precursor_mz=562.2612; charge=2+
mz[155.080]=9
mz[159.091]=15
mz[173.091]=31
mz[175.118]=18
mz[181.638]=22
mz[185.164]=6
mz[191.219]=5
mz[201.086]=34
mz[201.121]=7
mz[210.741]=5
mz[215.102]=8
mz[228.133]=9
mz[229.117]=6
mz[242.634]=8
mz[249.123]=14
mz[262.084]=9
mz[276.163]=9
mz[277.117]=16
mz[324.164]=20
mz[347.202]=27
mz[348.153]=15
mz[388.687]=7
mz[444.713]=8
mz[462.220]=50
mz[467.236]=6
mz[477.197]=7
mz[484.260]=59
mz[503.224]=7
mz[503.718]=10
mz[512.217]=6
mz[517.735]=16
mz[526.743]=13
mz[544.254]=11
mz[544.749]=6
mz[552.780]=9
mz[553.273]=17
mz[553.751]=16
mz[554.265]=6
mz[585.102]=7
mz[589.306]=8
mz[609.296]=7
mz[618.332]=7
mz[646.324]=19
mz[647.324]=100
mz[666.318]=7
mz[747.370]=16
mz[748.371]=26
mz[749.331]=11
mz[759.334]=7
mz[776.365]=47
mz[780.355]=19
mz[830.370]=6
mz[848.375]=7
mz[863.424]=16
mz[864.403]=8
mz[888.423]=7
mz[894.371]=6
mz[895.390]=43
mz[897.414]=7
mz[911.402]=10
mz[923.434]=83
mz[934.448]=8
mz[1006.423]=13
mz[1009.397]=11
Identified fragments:
- a2, 173.091
- y1, 175.118
- b2, 201.086
- y4++, 242.634
- internal EF-CO, 249.123
- y2, 276.163
- internal EF, 277.117
- y5++, 324.164
- y3, 347.202
- b3, 348.153
- y6++, 388.687
- y7++, 462.220
- y4-NH3, 467.236
- b4, 477.197
- y4, 484.260
- y8-H2O++, 517.735
- y8++, 526.743
- precursor-NH3++, 553.751
- y5, 647.324
- y6-NH3, 759.334
- y6, 776.365
- y7, 923.434
Interpretation: AEFEYHATR
Certainty: 99%
Lower-ranked matches: none found
Formula: C50H70N14O16
Backbone bonds with an ion: 8 of 8
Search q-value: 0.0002
Protein match: Uncharacterized peptidase YFR006W (YFR006W, P43590)
Observed mass: 1122.508 Da
Termini: one end was not made by the enzyme
Order taken from the database: none

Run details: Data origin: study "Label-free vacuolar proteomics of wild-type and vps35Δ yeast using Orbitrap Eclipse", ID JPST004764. The sample is from Saccharomyces cerevisiae. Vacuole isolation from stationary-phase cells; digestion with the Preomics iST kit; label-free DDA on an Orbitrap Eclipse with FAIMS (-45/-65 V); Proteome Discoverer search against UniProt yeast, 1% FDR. Conditions of this sample: strain: BY4741; material: isolated vacuoles; genotype: wild type; time: stationary phase. Digestion protease: trypsin. Note that the data were acquired on Orbitrap Eclipse with HCD fragmentation.